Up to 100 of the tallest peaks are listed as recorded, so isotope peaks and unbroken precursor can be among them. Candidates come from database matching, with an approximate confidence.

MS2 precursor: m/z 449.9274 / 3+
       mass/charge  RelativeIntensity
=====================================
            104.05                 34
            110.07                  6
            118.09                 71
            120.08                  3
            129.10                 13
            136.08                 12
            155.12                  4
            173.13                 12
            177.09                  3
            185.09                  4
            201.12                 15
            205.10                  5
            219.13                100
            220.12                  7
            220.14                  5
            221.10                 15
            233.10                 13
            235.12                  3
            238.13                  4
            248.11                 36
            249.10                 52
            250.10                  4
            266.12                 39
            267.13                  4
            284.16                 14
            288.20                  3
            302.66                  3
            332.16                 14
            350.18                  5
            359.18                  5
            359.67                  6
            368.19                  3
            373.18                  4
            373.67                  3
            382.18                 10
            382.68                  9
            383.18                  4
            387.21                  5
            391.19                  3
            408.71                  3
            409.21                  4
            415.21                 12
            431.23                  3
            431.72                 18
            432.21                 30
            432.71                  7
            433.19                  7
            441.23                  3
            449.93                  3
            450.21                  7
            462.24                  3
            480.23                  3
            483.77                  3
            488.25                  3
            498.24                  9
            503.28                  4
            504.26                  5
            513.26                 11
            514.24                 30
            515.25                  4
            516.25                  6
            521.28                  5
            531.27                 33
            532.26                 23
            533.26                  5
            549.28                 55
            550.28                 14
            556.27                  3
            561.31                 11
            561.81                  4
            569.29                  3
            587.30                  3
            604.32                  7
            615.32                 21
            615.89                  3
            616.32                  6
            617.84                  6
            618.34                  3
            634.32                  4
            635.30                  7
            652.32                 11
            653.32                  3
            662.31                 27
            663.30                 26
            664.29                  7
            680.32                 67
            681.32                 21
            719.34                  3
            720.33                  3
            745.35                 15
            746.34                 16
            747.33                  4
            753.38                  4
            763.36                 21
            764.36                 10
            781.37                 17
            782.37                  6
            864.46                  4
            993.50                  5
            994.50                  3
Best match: ILKEGEDFKIR
P(correct): 90%
Chemical formula: C61H102N16O18
Calculated mass: 1346.7558 Da
Mass error: +3.4 ppm
Share of listed intensity explained: 4%
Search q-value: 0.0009
From protein: Putative HTH-type transcriptional regulatory protein MMP0678 (MMP0678, Q6LZF1)
Precursor neutral mass: 1346.760 Da
Residues whose order the peaks leave open: G5-K9, I10-R11
Marked peaks: 120.08 immonium F, 288.20 y2, 488.25 y8-H2O²⁺, 561.31 y9²⁺, 561.81 y9²⁺+i, 617.84 y10²⁺, 618.34 y10²⁺+i, 864.46 y7, 993.50 y8, 994.50 y8+i

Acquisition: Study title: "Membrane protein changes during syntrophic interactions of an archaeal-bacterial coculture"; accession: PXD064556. The study's record names Nitratidesulfovibrio vulgaris str. Hildenborough and Methanococcus maripaludis S2. Experimental condition: treatment: monoculture; material: whole cells; medium: CCMA medium, anaerobic, 37 °C; time: stationary phase. Proteins were cut into peptides with trypsin. Acquisition details: instrument Orbitrap Exploris 480, fragmentation HCD.